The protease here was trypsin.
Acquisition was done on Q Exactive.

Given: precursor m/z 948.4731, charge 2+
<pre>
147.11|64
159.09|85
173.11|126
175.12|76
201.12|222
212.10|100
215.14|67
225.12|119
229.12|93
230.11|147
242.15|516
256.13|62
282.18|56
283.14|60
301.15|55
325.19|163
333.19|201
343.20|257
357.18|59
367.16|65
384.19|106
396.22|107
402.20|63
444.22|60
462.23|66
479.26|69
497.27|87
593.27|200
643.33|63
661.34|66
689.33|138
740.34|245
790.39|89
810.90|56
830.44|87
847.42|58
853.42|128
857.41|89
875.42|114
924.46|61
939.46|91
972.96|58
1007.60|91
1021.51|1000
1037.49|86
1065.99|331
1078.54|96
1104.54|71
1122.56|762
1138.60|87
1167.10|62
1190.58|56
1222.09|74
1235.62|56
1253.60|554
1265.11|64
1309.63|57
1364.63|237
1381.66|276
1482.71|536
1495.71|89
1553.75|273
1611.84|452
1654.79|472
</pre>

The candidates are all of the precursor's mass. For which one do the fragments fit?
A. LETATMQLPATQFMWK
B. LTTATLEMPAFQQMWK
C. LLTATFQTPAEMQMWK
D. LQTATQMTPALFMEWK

Answer: D

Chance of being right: 99%
Labelled peaks:
* 147.11 = y1
* 159.09 = immonium W
* 212.10 = internal-QT-H2O
* 225.12 = b2-NH3
* 230.11 = internal-QT
* 242.15 = b2
* 282.18 = internal-PAL
* 283.14 = internal-QTA-H2O
* 301.15 = internal-QTA
* 325.19 = b3-H2O
* 333.19 = y2
* 343.20 = b3
* 396.22 = b4-H2O
* 402.20 = internal-QTAT
* 444.22 = y3-H2O
* 462.23 = y3
* 497.27 = b5-H2O
* 593.27 = y4
* 643.33 = b6
* 689.33 = internal-PALFME
* 740.34 = y5
* 853.42 = y6
* 857.41 = b8-H2O
* 875.42 = b8
* 924.46 = y7
* 939.46 = precursor-H2O(2+)
* 1021.51 = y8
* 1104.54 = y9-H2O
* 1122.56 = y9
* 1253.60 = y10
* 1364.63 = y11-NH3
* 1381.66 = y11
* 1482.71 = y12
* 1553.75 = y13
* 1654.79 = y14